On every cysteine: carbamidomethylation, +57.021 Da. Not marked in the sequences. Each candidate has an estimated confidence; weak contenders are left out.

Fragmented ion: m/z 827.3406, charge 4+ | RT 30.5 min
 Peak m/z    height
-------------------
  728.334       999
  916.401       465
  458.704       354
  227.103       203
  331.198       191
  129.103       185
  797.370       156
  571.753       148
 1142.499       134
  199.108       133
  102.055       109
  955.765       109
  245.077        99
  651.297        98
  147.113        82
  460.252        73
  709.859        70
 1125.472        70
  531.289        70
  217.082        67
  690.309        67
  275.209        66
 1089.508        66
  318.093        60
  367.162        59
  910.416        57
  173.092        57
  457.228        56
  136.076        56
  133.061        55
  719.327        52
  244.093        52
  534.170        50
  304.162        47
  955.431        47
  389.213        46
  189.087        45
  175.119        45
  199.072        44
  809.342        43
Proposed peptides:
1. SDDESPSTSSGSSDADQRDPAAPEPEEQEER via the M+1 peak 0.60
2. anything else 0.40
Measured neutral mass: 3305.333 Da (M+1 peak)
Peaks accounted for: 102.06 imm(E), 175.12 y1, 304.16 y2, 318.09 b3, 458.70 y7(2+), 534.17 b5, 571.75 y9(2+), 690.31 y5, 916.40 y7, 1125.47 y9-NH3, 1142.50 y9

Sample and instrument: The analysed material came from Homo sapiens. Experimental condition: material: bladder tissue; method: LC-MS/MS, Q Exactive HF. Peptides were generated by digestion with trypsin. Precursor fragmentation: HCD.